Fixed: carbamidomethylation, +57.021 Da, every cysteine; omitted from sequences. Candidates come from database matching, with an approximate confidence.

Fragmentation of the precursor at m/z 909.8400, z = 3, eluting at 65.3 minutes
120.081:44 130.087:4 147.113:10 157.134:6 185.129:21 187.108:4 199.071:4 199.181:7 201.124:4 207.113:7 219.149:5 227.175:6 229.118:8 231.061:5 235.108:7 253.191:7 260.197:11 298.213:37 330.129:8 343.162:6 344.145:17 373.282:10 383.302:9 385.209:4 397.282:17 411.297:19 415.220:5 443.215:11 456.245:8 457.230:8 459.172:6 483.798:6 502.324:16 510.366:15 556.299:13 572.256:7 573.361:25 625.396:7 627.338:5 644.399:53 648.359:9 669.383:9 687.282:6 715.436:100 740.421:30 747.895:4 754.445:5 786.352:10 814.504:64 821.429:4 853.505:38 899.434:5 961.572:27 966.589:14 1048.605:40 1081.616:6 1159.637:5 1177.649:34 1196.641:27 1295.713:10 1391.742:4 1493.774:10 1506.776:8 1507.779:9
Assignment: (+42.01)-GRIAIIVDDIIDDVESFVAAAEILK (confident)
Explained intensity: 70%
Source protein: Phosphoribosyl pyrophosphate synthase-associated protein 1 (PRPSAP1, Q14558)
Residues: 249-273
Organism: Homo sapiens
Order not fixed by the main ion series: G1-I11, D13-V14
Peak labels:
120.081 44 immonium F
130.087 4 y1-NH3
147.113 10 y1
157.134 6 internal IA-CO
185.129 21 internal IA
187.108 4 ?
199.071 4 ?
199.181 7 internal II-CO
201.124 4 internal DI-CO
207.113 7 internal SF-CO
219.149 5 ?
227.175 6 internal II
229.118 8 internal DI
231.061 5 internal DD
235.108 7 internal SF
253.191 7 ?
260.197 11 y2
298.213 37 internal IAI
330.129 8 internal VDD
343.162 6 internal AAAE
344.145 17 internal DDI
373.282 10 y3
383.302 9 ?
385.209 4 internal AAEI
397.282 17 internal AIIV
411.297 19 internal IAII
415.220 5 ?
443.215 11 internal IVDD
456.245 8 ?
457.230 8 internal DDII
459.172 6 internal DDVE
483.798 6 ?
502.324 16 y4
510.366 15 ?
556.299 13 ?
572.256 7 ?
573.361 25 y5
625.396 7 ?
627.338 5 ?
644.399 53 y6
648.359 9 ?
669.383 9 ?
687.282 6 ?
715.436 100 y7
740.421 30 ?
747.895 4 ?
754.445 5 ?
786.352 10 ?
814.504 64 y8
821.429 4 ?
853.505 38 ?
899.434 5 ?
961.572 27 y9
966.589 14 ?
1048.605 40 y10
1081.616 6 ?
1159.637 5 y11-H2O
1177.649 34 y11
1196.641 27 ?
1295.713 10 ?
1391.742 4 y13
1493.774 10 ?
1506.776 8 y14
1507.779 9 y14 isotope

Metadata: The analysed material came from Homo sapiens. Fragmentation method: HCD.